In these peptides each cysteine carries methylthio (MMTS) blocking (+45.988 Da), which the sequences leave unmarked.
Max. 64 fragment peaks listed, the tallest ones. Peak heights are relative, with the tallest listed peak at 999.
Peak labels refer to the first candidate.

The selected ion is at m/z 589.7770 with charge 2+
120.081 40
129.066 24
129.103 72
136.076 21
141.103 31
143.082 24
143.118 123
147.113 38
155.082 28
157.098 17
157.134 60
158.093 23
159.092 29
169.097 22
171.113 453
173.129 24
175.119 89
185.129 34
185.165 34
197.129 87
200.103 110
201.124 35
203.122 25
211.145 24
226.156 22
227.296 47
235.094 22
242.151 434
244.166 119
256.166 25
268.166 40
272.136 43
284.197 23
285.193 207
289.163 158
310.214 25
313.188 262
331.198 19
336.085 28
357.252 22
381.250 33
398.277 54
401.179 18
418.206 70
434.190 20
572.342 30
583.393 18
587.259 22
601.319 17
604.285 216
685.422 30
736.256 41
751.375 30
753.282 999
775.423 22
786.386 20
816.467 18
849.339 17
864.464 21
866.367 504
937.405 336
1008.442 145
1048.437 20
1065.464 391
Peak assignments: 753.282 is y5, 866.367 is y6, 171.113 is b2, 242.151 is b3, 1065.464 is y9, 937.405 is y7, 313.188 is b4, 604.285 is y4, 285.193 is a4, 289.163 is y2, 1008.442 is y8, 143.118 is a2, 200.103 is GAA internal, 175.119 is y1, 418.206 is y3, 157.134 is AI-CO internal, 272.136 is y2-NH3, 736.256 is y5-NH3, 185.129 is AI internal, 159.092 is imm(W), 336.085 is CW internal, 256.166 is AAI internal, 143.082 is AA internal, 129.066 is GA internal, 158.093 is y1-NH3, 587.259 is y4-NH3, 1048.437 is y9-NH3, 401.179 is y3-NH3, 849.339 is y6-NH3
Potential peptides:
1. LGAAICWENR - 70%
2. IGAAICWENR - 25%
Mass alone cannot separate the I and L versions.
Measured neutral mass: 1177.539 Da

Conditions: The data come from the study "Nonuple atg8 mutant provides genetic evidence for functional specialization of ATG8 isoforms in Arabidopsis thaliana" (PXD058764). Species of origin: Arabidopsis thaliana. Sample details: strain: Col-0; material: seedlings, 7-day-old; extract: streptavidin pull-down of biotinylated proteins, on-bead trypsin digest. Cleavage enzyme: trypsin. Fragmentation by HCD; spectra measured on Orbitrap Exploris 480.